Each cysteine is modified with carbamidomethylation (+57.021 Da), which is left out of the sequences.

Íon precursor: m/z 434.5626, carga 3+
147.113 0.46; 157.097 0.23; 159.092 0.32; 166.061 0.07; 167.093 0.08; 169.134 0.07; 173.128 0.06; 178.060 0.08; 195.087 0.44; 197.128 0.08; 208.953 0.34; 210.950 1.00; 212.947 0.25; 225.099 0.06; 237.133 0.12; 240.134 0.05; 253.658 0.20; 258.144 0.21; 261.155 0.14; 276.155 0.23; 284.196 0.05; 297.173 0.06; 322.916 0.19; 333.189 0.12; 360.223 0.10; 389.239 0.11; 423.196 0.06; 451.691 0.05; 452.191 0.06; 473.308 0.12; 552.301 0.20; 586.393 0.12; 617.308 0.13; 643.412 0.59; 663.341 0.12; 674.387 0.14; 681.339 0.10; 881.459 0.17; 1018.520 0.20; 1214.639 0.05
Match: SPVHSLEYIEK (firm)
Modifications: none; Calculated monoisotopic mass: 1300.6663 Da; Error: -0.3 ppm; Intensity explained: 29%; Cleavages seen: 8 of 10; Protein: Uncharacterized protein F23B12.7 (F23B12.7, Q19753); Species: Caenorhabditis elegans; Measured neutral mass: 1300.666 Da; Order not shown by the fragments: P2-V3, S5-L6
Fragment annotation:
147.113 0.46 y1; 157.097 0.23 a2; 159.092 0.32 ?; 166.061 0.07 ?; 167.093 0.08 ?; 169.134 0.07 ?; 173.128 0.06 ?; 178.060 0.08 ?; 195.087 0.44 ?; 197.128 0.08 ?; 208.953 0.34 ?; 210.950 1.00 ?; 212.947 0.25 ?; 225.099 0.06 ?; 237.133 0.12 ?; 240.134 0.05 ?; 253.658 0.20 ?; 258.144 0.21 y2-H2O; 261.155 0.14 ?; 276.155 0.23 y2; 284.196 0.05 ?; 297.173 0.06 ?; 322.916 0.19 ?; 333.189 0.12 ?; 360.223 0.10 ?; 389.239 0.11 y3; 423.196 0.06 ?; 451.691 0.05 ?; 452.191 0.06 ?; 473.308 0.12 ?; 552.301 0.20 y4; 586.393 0.12 ?; 617.308 0.13 ?; 643.412 0.59 ?; 663.341 0.12 internal PVHSLE; 674.387 0.14 ?; 681.339 0.10 y5; 881.459 0.17 y7; 1018.520 0.20 y8; 1214.639 0.05 y10

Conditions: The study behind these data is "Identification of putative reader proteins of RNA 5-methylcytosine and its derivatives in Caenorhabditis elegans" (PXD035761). Taxonomy: Caenorhabditis elegans. The sample: material: whole worm lysate, RNA bait pulldown; time: gravid adult; medium: NGM plates with E. coli HB101. Enzyme: trypsin. Note that the instrument was Q Exactive. Multiply charged fragments may be listed at their singly charged m/z, since the data were charge-deconvoluted.